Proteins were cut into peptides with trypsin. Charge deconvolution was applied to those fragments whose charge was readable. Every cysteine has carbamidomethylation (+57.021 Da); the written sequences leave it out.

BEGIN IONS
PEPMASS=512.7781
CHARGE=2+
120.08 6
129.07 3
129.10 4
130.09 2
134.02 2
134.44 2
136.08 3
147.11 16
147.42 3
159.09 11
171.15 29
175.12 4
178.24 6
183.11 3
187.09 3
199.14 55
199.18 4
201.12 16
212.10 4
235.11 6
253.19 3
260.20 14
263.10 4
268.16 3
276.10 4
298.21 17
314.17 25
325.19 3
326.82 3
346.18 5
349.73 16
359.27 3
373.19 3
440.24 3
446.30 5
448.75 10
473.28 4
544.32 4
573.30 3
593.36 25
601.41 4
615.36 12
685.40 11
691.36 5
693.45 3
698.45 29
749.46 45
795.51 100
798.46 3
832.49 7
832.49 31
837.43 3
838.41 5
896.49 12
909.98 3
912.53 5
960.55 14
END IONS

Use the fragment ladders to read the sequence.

The precursor's neutral mass is 1023.542 Da, given m/z 512.7781 and charge 2+.

Here is the y series, read from the C-terminus and starting from water plus a proton (19.018):
y1 147.11: +128.09 = K
y2 260.20: +113.09 = L/I
y3 359.27: +99.07 = V
y4 446.30: +87.03 = S
y5 593.36: +147.06 = F
y? 749.46: +156.10 = a mass that would fit R, or G + V
y? 896.49: +147.03 = M(+15.99)
Delta mass, final y ion to intact peptide (MH+): 128.06 = a mass that would fit Q, or A + G

Series: b; read from: N-terminus; start: a proton (1.007):
b? 129.07: +128.06 = a mass that would fit Q, or A + G
b? 276.10: +147.03 = M(+15.99)

Result: [128.06 Da]M[Oxidation][156.10 Da]FSVLK, incomplete where a mass is shown. Each L may be isoleucine.

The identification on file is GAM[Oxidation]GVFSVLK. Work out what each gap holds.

GA weighs 128.059, for the gap of 128.06.
GV weighs 156.090, for the gap of 156.10.
The whole peptide comes to 1023.542 Da, against 1023.542 measured.

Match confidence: firm, 99%
Identified fragments: y1 = 147.11; y2 = 260.20; y3 = 359.27; y4 = 446.30; y5 = 593.36; y7 = 749.46; y8 = 896.49; y8++ = 448.75; b2 = 129.07; b3 = 276.10; y1-H2O = 129.10; y1-NH3 = 130.09; y8-CH4SO = 832.49; y8-NH3++ = 440.24; b3-CH4SO = 212.10; Imm-F = 120.08